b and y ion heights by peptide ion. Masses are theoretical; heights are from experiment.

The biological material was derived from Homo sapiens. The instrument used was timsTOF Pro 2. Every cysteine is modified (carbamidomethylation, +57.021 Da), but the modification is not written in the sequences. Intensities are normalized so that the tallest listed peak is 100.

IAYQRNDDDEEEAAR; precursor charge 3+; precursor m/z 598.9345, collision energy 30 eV
317.193 27 y3+
446.236 94 y4+
575.278 69 y5+
610.763 11 b10++
660.277 29 y11++
704.321 67 y6+
724.306 27 y12++
805.838 87 y13++
819.348 24 y7+
841.356 100 y14++
861.421 24 b7+
934.375 55 y8+
976.448 53 b8+
1091.475 9 b9+
1163.445 10 y10+
1220.518 24 b10+

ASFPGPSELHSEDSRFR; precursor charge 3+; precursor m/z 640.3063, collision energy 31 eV
283.164 61 y4++
517.244 25 y8++
565.320 36 y4+
573.786 49 y9++
620.286 11 b12++
638.307 58 y10++
730.350 25 y12++
758.861 72 y13++
799.366 42 b15++
807.387 100 y14++
809.390 48 y6+
896.422 33 y7+

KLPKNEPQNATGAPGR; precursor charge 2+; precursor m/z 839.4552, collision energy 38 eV
329.193 13 y3+
339.239 11 b3+
400.230 100 y4+
457.252 22 y5+
467.334 29 b4+
558.299 61 y6+
581.377 33 b5+
629.337 25 y7+
710.420 57 b6+
743.379 76 y8+
871.438 36 y9+
968.491 25 y10+
1211.576 63 y12+
1436.724 44 y14+

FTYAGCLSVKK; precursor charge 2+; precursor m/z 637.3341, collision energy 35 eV
275.208 33 y2+
374.276 100 y3+
412.187 40 b3+
461.308 48 y4+
574.392 83 y5+
734.423 13 y6+
791.444 100 y7+
862.482 67 y8+
1025.545 63 y9+

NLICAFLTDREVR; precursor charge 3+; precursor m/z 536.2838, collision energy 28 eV
228.134 55 b2+
444.749 42 y7++
553.801 100 y9++
559.331 11 y4+
633.817 49 y10++
690.359 51 y11++

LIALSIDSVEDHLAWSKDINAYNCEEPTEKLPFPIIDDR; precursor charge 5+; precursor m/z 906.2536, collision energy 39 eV
227.175 97 b2+
298.213 100 b3+
498.329 51 b5+
518.257 37 y4+
728.394 98 y6+
770.922 60 y13++
835.443 48 y14++
875.462 16 y7+
972.515 57 y8+
979.980 46 y16++
1037.001 97 y17++
1085.599 60 y9+
1118.533 61 y18++
1211.073 87 y20++
1325.129 36 y22++
1429.687 18 b25++
1525.732 33 y25++

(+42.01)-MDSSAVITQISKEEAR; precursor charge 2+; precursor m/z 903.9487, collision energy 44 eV
246.156 88 y2+
289.085 100 b2+
375.199 27 y3+
376.117 61 b3+
463.149 96 b4+
504.241 13 y4+
534.186 64 b5+
632.336 29 y5+
633.255 64 b6+
719.368 29 y6+
746.339 13 b7+
832.452 29 y7+
847.387 14 b8+
960.511 27 y8+
1061.559 49 y9+
1088.529 75 b10+
1174.643 51 y10+
1273.711 32 y11+
1344.748 28 y12+
1518.812 29 y14+

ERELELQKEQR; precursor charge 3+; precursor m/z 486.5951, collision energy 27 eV
280.661 42 y4++
286.151 51 b2+
303.178 33 y2+
385.706 22 b6++
401.233 17 y6++
415.194 63 b3+
432.220 71 y3+
513.783 20 b8++
528.278 49 b4+
560.315 74 y4+
578.304 76 b9++
657.320 100 b5+
688.374 42 y5+
770.404 20 b6+
801.458 7 y6+
898.463 23 b7+